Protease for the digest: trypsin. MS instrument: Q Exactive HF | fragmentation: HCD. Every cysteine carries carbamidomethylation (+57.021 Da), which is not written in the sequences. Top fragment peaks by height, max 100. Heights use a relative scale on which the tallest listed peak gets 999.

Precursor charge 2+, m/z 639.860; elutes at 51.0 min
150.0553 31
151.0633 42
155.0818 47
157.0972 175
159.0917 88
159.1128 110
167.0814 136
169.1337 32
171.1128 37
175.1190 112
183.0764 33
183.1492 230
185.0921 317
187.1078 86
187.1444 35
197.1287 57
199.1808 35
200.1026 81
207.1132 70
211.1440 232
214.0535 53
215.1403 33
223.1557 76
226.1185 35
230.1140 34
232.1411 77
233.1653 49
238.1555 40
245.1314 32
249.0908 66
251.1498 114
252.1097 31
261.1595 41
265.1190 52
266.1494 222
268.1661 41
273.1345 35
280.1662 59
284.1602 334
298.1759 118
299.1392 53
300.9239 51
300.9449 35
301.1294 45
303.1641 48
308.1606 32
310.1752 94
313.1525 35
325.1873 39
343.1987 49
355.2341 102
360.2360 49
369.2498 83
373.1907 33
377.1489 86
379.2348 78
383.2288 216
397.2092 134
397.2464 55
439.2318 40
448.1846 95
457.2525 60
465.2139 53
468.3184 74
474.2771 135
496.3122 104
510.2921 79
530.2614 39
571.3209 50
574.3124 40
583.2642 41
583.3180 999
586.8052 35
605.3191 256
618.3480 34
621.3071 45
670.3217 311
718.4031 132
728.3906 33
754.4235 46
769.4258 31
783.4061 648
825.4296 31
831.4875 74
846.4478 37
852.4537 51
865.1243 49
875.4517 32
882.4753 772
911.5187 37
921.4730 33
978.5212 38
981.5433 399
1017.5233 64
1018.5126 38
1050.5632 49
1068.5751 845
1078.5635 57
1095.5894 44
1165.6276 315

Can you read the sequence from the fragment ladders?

The precursor appears at m/z 639.860 with charge 2+; its neutral mass is 1277.705 Da.

y series, C-terminal residue first, counted from water plus a proton (19.018):
y2 310.1752: +291.1574 = a gap that could be K + Y
y3 397.2092: +87.0340 = S
y4 510.2921: +113.0829 = L/I
y5 670.3217: +160.0296 = C(+57.02)
y6 783.4061: +113.0844 = L/I
y7 882.4753: +99.0692 = V
y8 981.5433: +99.0680 = V
y9 1068.5751: +87.0318 = S
y10 1165.6276: +97.0525 = P
From the final y ion to the full peptide (MH+): 113.09 = L/I

b ladder from the N-terminus, baseline proton = 1.007:
b2 211.1440: +210.1367 = a gap that could be L/I + P
b3 298.1759: +87.0319 = S
b4 397.2464: +99.0705 = V
b5 496.3122: +99.0658 = V
b7 769.4258: +273.1136 = a gap that could be C(+57.02) + L/I, or S + W

These singly charged ions give only part of the sequence: LPSVVLCLS[gap 291.1574]. Each L may be isoleucine.

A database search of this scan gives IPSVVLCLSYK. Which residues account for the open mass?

- YK: calculated 291.158, observed 291.1574
Calculated mass 1277.705 Da; observed 1277.705 Da.

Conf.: 0.99
Annotation:
ion	m/z
internal PS-28	157.0972
internal SV-28	159.1128
internal PS-18	167.0814
a2	183.1492
internal PS	185.0921
internal SV	187.1078
b2	211.1440
internal PSV-18	266.1494
b3-18	280.1662
internal PSV	284.1602
b3	298.1759
y2	310.1752
a4	369.2498
internal VLC	373.1907
b4-18	379.2348
internal PSVV	383.2288
y3	397.2092
b4	397.2464
a5	468.3184
b5	496.3122
y4	510.2921
y10-18(2+)	574.3124
y10(2+)	583.3180
y5	670.3217
b7	769.4258
y6	783.4061
y7	882.4753
y8	981.5433
y9-18	1050.5632
y9	1068.5751
y10	1165.6276